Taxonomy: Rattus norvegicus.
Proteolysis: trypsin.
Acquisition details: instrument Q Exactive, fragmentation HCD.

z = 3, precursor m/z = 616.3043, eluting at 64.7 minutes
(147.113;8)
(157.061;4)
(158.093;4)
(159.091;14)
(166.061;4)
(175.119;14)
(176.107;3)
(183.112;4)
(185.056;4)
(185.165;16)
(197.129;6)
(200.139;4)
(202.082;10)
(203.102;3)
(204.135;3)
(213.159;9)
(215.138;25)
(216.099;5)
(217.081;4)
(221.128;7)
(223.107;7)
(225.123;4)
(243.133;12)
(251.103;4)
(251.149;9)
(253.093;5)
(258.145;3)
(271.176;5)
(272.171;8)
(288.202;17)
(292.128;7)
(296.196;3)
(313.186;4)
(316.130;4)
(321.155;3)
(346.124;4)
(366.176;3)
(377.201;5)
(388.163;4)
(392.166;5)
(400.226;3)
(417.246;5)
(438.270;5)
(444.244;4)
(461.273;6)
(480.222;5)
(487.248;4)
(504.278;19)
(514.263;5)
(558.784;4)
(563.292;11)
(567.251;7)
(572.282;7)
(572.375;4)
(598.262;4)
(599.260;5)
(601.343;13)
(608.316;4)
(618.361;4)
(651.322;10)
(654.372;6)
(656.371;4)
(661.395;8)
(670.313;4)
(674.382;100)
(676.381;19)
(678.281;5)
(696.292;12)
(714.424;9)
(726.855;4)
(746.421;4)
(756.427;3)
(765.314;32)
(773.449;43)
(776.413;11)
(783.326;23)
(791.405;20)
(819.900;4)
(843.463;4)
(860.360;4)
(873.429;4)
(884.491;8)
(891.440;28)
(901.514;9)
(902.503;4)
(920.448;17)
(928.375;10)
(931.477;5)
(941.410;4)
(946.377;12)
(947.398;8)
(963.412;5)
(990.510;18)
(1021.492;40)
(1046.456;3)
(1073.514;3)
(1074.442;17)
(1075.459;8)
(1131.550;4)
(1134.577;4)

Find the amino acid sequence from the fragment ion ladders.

With m/z 616.3043 and charge 3+, the precursor has a neutral mass of 1845.891 Da.

y series | from C-terminus | start H2O + H+ (19.018):
y1 175.119: +156.101 = R
y2 288.202: +113.083 = L/I
y3 417.246: +129.044 = E
y4 504.278: +87.032 = S
y6 674.382: +170.104 = possibly A + V, or G + L/I
y7 773.449: +99.067 = V
y8 901.514: +128.065 = Q
Remainder from the last y ion to MH+: 945.38 = an open gap

b series, reading in from the N-terminus, initial value a proton (1.007):
b2 251.149: +250.142 = possibly H + L/I
b3 366.176: +115.027 = D
b4 480.222: +114.046 = N
b5 567.251: +87.029 = S
b6 696.292: +129.041 = E
b7 783.326: +87.034 = S
b9 1074.442: +291.116 = possibly Q + Y

Between the cleavages of b 783.326 and y 901.514, by the precursor mass: 163.07 = Y

Result: {250.142}DNSESYQV{170.104}SELR, incomplete where a mass is shown. L = Leu or Ile.

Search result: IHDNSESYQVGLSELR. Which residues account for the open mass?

IH weighs 250.143, for the gap of 250.142.
GL weighs 170.106, for the gap of 170.104.
The whole peptide comes to 1845.886 Da, against 1845.891 measured.

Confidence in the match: near certain
Fragment assignments:
175.119	y(1)
288.202	y(2)
417.246	y(3)
504.278	y(4)
674.382	y(6)
773.449	y(7)
901.514	y(8)
251.149	b(2)
366.176	b(3)
480.222	b(4)
567.251	b(5)
696.292	b(6)
783.326	b(7)
392.166	b(7)(2+)
1074.442	b(9)
158.093	y(1)-NH3
271.176	y(2)-NH3
487.248	y(4)-NH3
656.371	y(6)-H2O
756.427	y(7)-NH3
1134.577	y(10)-NH3
678.281	b(6)-H2O
765.314	b(7)-H2O
928.375	b(8)-H2O
1046.456	a(9)
202.082	NS internal
215.138	EL-CO internal
217.081	SE internal
223.107	SY-CO internal
225.123	EL-H2O internal
243.133	EL internal
251.103	SY internal
253.093	HD internal
258.145	GLS internal
292.128	YQ internal